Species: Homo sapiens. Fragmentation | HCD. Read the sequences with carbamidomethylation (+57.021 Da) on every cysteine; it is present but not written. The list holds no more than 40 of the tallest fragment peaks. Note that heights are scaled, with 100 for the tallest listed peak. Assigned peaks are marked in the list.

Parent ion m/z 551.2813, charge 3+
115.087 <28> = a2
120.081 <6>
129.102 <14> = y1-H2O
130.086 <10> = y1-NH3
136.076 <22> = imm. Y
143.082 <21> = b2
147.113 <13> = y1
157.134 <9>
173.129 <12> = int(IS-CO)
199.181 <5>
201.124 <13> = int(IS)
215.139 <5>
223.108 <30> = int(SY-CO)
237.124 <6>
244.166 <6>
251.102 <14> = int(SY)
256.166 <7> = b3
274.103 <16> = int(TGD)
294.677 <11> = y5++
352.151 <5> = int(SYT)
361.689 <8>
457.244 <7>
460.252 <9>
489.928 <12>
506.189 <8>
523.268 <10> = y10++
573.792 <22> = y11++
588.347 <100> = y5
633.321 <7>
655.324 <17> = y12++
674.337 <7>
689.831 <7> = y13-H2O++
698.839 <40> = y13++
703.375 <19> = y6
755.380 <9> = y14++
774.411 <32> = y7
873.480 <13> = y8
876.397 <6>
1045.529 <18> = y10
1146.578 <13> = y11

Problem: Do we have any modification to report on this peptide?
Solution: No.

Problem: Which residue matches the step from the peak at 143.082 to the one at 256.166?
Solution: The spacing of 113.084 matches leucine or isoleucine (L/I), whose residue mass is 113.084.

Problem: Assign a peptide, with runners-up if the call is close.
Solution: AAISYTGDVADPSRTK [secure]

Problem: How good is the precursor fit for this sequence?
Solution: Theory gives m/z 551.2810; the error is then +0.5 ppm.